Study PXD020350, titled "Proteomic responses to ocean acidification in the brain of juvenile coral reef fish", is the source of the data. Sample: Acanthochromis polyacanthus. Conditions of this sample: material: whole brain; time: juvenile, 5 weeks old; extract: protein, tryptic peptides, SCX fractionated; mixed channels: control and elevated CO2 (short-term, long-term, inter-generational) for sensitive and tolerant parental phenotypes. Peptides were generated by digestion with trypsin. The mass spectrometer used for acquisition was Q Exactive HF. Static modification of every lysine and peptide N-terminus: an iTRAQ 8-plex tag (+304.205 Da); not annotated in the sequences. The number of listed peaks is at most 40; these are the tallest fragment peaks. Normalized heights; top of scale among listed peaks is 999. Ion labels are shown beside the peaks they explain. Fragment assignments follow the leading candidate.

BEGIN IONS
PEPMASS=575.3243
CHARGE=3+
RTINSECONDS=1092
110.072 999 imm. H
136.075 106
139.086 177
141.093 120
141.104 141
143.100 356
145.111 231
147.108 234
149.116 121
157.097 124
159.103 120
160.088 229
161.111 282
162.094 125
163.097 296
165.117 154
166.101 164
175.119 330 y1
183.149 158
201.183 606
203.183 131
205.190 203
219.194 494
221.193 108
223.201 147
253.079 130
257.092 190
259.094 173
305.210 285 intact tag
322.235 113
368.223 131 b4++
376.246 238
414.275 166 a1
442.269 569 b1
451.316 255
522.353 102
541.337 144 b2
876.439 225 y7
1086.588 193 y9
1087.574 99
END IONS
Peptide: HVPPLTEEQLTR (99%)
Share of listed intensity explained: 33%; Backbone bonds with an ion: 6 of 11; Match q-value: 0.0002; Order taken from the database: T6-T11